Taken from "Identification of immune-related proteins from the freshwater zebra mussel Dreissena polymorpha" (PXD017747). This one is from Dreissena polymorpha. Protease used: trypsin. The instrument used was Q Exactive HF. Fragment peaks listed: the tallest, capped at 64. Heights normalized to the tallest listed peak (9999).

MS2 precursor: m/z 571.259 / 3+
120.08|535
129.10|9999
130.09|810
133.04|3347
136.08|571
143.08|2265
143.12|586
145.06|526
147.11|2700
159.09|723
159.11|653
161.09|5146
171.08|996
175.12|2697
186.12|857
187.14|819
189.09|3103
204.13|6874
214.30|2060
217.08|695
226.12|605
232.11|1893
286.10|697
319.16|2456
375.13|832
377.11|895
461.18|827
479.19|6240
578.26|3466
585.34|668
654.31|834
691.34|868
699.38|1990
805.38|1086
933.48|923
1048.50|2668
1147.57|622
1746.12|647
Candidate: TSSEC(+57.02)VDKNLVC(+57.02)DGK
Posterior probability: 99%
Modified residues: carbamidomethylation on C5 and carbamidomethylation on C12 | Formula: C67H114N20O28S2 | Matched intensity: 76% | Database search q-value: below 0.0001 | Protein match: CUB domain-containing protein (DPMN_170923, A0A9D4E0A6) | Protein positions: 172-186 | Taxon: Dreissena polymorpha | Order not shown by the fragments: T1-S2, S3-E4
Explained peaks:
m/z 129.10: y1-H2O+
m/z 204.13: y2+
m/z 479.19: y4+
m/z 161.09: a2+
m/z 578.26: y5+
m/z 133.04: C(cam) immonium
m/z 189.09: b2+
m/z 147.11: y1+
m/z 1048.50: y9+
m/z 319.16: y3+
m/z 805.38: y7+
m/z 171.08: b2-H2O+
m/z 933.48: y8+
m/z 377.11: int SEC(+57.02)
m/z 691.34: y6+
m/z 186.12: y2-H2O+
m/z 654.31: y11++
m/z 375.13: int C(+57.02)VD
m/z 461.18: y4-H2O+
m/z 130.09: y1-NH3+
m/z 217.08: int SE
m/z 1147.57: y10+